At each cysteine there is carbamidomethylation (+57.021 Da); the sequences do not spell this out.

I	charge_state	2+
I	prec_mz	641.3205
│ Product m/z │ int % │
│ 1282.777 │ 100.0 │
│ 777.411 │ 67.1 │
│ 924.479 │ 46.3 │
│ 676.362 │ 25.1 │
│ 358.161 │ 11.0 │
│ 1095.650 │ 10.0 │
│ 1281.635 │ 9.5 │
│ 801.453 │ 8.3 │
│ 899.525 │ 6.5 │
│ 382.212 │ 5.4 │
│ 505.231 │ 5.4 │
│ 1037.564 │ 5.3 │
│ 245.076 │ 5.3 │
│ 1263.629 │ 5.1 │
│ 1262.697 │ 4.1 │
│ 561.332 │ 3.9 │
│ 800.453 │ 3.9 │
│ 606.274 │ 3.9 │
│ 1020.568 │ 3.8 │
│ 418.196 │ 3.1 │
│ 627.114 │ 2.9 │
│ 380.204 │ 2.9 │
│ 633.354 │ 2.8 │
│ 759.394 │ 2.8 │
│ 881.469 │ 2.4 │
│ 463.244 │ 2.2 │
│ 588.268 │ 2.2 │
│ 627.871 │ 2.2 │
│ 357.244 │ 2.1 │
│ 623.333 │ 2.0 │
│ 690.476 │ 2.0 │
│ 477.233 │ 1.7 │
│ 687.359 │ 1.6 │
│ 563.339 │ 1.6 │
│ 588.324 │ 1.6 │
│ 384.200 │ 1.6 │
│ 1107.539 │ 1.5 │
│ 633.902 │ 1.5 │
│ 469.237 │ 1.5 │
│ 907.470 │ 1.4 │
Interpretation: DELFTDTK[hydroxyisobutyryl]AR
Confidence: very likely, 90%
Close rivals: nothing close
Modifications: hydroxyisobutyrylation on K8; Calculated mass: 1280.6248 Da; Protein match: Carnitine O-palmitoyltransferase 2, mitochondrial (Cpt2, P52825); Organism: Mus musculus; Residues the ladder does not order: D1-E2, T7-R10
Labelled peaks:
245.076	b2
358.161	b3
380.204	y6-18(2+)
477.233	a4
505.231	b4
561.332	y4
588.268	b5-18
606.274	b5
676.362	y5
759.394	y6-18
777.411	y6
924.479	y7
1037.564	y8
1281.635	parent

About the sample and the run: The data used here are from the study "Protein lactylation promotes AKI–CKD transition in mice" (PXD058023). The sample derives from Mus musculus. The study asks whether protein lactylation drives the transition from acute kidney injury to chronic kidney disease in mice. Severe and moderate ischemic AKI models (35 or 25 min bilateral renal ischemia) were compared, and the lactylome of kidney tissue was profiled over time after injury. Experimental condition: material: kidney. The proteins underwent trypsin digestion. Measurements were performed with timsTOF Pro as the instrument. Where isotope peaks gave a fragment's charge, it was converted to its singly charged m/z.